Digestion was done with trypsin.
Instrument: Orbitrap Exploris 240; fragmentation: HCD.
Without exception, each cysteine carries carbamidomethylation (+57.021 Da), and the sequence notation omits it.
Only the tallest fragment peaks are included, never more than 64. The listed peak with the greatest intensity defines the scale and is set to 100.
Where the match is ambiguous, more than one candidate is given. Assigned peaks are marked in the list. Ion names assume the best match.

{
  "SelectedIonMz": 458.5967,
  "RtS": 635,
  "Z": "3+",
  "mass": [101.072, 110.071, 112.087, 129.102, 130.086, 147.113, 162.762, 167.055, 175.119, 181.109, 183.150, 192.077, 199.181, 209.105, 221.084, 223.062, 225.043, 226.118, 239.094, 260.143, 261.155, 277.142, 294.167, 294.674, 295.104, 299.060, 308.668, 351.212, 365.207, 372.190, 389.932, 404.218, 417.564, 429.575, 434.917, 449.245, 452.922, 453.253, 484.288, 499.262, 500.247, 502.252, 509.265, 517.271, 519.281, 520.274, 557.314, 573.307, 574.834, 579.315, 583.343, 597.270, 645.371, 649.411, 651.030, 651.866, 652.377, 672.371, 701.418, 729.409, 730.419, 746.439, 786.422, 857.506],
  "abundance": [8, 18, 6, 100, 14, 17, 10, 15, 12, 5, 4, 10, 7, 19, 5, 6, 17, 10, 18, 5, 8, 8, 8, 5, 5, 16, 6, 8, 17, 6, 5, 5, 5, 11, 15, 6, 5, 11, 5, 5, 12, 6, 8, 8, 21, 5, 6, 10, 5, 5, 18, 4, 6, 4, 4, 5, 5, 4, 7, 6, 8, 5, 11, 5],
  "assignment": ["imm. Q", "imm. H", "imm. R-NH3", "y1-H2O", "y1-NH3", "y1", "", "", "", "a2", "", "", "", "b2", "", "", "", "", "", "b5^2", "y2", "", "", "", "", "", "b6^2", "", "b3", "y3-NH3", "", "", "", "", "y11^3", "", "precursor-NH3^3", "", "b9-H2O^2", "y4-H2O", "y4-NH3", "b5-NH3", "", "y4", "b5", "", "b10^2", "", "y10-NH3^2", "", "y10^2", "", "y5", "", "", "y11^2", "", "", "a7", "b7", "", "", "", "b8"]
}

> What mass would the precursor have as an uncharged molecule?
Applying (m/z − 1.00728) × 3 yields 1372.768 Da.

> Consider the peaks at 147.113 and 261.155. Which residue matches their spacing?
The gap is 114.042, which matches asparagine (N), residue mass 114.043.

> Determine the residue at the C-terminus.
Lysine (K).

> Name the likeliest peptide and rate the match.
AHRPGPLKQQNK
Chance of being right: 99%